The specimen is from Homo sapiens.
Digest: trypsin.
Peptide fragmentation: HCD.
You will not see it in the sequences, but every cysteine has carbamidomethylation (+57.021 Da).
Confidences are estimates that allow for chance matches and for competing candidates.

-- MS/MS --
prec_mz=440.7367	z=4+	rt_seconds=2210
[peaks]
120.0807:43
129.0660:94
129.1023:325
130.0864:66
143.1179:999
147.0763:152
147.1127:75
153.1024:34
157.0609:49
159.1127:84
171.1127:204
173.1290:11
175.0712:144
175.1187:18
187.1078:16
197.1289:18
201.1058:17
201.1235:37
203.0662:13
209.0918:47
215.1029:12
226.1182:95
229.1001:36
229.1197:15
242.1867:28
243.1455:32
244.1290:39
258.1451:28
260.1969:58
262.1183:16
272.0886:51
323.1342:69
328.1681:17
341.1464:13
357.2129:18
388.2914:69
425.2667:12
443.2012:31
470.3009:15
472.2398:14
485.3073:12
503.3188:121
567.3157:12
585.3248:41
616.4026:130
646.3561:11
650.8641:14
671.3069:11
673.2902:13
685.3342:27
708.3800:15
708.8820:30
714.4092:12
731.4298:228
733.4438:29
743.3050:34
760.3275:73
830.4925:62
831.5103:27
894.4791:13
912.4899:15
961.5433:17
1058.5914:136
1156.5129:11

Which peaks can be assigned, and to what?
147.1127 = y1; 260.1969 = y2; 388.2914 = y3; 503.3188 = y4; 616.4026 = y5; 731.4298 = y6; 830.4925 = y7; 961.5433 = y8; 1058.5914 = y9; 650.8641 = y11^2; 708.3800 = y12^2; 171.1127 = b2; 258.1451 = b3; 129.1023 = y1-18; 130.0864 = y1-17; 242.1867 = y2-18; 485.3073 = y4-18; 714.4092 = y6-17; 357.2129 = y6-18^2; 153.1024 = b2-18; 143.1179 = a2; 147.0763 = internal-SS-28; 157.0609 = internal-SS-18; 173.1290 = internal-LS-28; 175.0712 = internal-SS; 187.1078 = internal-VN[+0.9840]-28; 201.1058 = internal-PM-28; 201.1235 = internal-LS; 203.0662 = internal-SD; 215.1029 = internal-VN[+0.9840]; 229.1001 = internal-PM; 229.1197 = internal-N[+0.9840]L; 243.1455 = internal-NK; 244.1290 = internal-DK; 328.1681 = internal-PMV; 470.3009 = internal-LDKL; 472.2398 = internal-N[+0.9840]LDK; 671.3069 = internal-PMVN[+0.9840]LD

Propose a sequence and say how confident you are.
GLSSDNKPMVN[+0.9840]LDKLK [99%]